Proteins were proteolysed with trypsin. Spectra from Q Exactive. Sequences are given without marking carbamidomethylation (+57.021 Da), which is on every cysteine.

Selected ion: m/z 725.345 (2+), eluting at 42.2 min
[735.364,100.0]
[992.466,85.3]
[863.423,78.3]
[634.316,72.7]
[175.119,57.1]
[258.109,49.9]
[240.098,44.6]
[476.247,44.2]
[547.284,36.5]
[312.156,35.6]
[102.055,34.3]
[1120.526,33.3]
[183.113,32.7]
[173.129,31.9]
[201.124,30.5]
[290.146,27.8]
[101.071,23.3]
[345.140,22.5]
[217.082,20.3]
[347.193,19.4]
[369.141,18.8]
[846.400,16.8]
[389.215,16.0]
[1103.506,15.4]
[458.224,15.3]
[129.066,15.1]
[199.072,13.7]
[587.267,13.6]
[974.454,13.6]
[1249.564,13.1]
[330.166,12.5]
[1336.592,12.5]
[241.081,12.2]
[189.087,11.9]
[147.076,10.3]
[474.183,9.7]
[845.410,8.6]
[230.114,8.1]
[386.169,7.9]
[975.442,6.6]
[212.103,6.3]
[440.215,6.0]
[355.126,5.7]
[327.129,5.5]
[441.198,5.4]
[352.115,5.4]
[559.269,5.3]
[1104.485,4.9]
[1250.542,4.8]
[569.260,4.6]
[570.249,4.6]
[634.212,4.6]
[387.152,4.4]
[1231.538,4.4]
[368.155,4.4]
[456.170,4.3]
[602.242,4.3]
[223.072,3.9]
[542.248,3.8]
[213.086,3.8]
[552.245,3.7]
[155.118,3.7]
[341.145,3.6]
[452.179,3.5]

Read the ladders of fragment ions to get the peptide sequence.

Converting the precursor at m/z 725.345 (2+) to neutral mass gives 1448.675 Da.

y series read C-terminus first; origin at water plus a proton (19.018):
y1 175.119: +156.101 = R
y2 290.146: +115.027 = D
y3 389.215: +99.069 = V
y4 476.247: +87.032 = S
y5 547.284: +71.037 = A
y6 634.316: +87.032 = S
y7 735.364: +101.048 = T
y8 863.423: +128.059 = Q
y9 992.466: +129.043 = E
y10 1120.526: +128.060 = Q
y11 1249.564: +129.038 = E
y12 1336.592: +87.028 = S
Beyond the last y ion, up to the whole peptide (MH+): 113.09 = L/I

b-ion ladder, read starting at the N-terminus, from a single proton (1.007):
b2 201.124: +200.117 = a gap consistent with L/I + S, or T + V
b3 330.166: +129.042 = E
b4 458.224: +128.058 = Q
b5 587.267: +129.043 = E

Peptide match LSEQEQTSASVDR; calc. mass 1448.674 Da. The ladders do not distinguish L from I.

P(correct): 0.99
Annotation: {"imm. Q": 101.071, "imm. E": 102.055, "a_2": 173.129, "y_1": 175.119, "b_2-H2O": 183.113, "internal TS": 189.087, "internal SE-H2O": 199.072, "b_2": 201.124, "internal QT-H2O": 212.103, "internal SE": 217.082, "internal QT": 230.114, "internal EQ-H2O": 240.098, "internal EQ": 258.109, "y_2": 290.146, "b_3-H2O": 312.156, "internal SEQ-H2O": 327.129, "b_3": 330.166, "internal SEQ": 345.140, "internal QEQ-H2O": 368.155, "internal EQE-H2O": 369.141, "internal QEQ": 386.169, "internal EQE": 387.152, "y_3": 389.215, "b_4-H2O": 440.215, "b_4-NH3": 441.198, "b_4": 458.224, "internal SEQE": 474.183, "y_4": 476.247, "y_5": 547.284, "a_5": 559.269, "b_5-H2O": 569.260, "b_5": 587.267, "y_6": 634.316, "y_7": 735.364, "y_8-H2O": 845.410, "y_8-NH3": 846.400, "y_8": 863.423, "y_9-NH3": 975.442, "y_9": 992.466, "y_10-NH3": 1103.506, "y_10": 1120.526, "y_11": 1249.564, "y_12": 1336.592}